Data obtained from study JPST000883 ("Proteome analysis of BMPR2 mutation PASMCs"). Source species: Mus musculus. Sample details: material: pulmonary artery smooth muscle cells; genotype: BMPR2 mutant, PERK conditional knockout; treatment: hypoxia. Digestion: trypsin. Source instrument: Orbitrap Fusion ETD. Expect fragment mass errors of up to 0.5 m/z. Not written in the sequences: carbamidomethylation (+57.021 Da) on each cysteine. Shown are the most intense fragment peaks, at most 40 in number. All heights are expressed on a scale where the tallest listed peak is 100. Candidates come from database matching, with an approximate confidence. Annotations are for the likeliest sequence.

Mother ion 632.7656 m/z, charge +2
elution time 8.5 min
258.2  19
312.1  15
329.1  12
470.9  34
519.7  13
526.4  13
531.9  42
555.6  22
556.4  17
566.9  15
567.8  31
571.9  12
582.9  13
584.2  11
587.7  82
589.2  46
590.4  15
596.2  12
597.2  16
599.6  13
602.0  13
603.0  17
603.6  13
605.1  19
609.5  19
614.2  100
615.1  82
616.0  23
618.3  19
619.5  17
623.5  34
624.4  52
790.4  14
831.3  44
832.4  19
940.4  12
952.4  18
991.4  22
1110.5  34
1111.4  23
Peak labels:
y5 589.2
y8 +GNA 831.3
y9 +C 991.4
y10++ +A 531.9
b6 605.1
prec-H2O++ 623.5
y8 isotope 832.4
Best hit: MAACGNACQGPK 99%
Chemical formula: C48H81N17O17S3; Calculated monoisotopic mass: 1263.5158 Da; Error: +0.6 ppm; Explained intensity: 22%; Bond coverage: 5 of 11